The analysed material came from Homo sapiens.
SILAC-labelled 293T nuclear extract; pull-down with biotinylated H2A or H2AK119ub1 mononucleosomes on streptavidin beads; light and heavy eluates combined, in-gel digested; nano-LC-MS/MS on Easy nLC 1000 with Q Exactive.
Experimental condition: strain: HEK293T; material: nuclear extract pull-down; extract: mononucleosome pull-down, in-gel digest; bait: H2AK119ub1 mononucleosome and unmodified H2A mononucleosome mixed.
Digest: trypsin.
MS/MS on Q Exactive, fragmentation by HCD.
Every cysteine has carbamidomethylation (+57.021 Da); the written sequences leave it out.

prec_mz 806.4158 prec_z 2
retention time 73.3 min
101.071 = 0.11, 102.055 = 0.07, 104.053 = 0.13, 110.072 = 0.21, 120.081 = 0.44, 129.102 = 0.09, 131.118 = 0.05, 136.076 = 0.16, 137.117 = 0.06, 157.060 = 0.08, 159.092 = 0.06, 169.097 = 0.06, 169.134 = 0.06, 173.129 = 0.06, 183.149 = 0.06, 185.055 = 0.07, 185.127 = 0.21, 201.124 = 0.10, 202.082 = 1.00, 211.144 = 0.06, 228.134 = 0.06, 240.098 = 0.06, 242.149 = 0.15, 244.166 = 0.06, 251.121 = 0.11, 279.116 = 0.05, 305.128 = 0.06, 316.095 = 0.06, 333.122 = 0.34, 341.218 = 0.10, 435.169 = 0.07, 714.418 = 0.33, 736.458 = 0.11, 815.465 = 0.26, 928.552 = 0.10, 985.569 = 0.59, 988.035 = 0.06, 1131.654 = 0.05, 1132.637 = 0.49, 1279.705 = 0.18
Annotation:
185.127 → y1 +R(+10.01)
341.218 → y3 +GV
714.418 → y6 +PLY
815.465 → y7 +T
928.552 → y8 +L
985.569 → y9 +G
1132.637 → y10 +F
1279.705 → y11 +F
202.082 → b2 +SN
333.122 → b3 +M
185.055 → b2-NH3
316.095 → b3-NH3
305.128 → a3
183.149 → internal-PL-CO
211.144 → internal-PL
251.121 → internal-MF-CO
279.116 → internal-MF
104.053 → M immonium
120.081 → F immonium
136.076 → Y immonium
Putative peptide: SNMFFGLTPLYGVR(+10.01) [99%]
Formula: C69[13C]6H112N14[15N]4O19S
Monoisotopic mass: 1610.8155 Da
Precursor mass error: +1.0 ppm
Bond coverage: 9 of 13
Stretches of unproven order: S1-N2, P9-Y11, G12-V13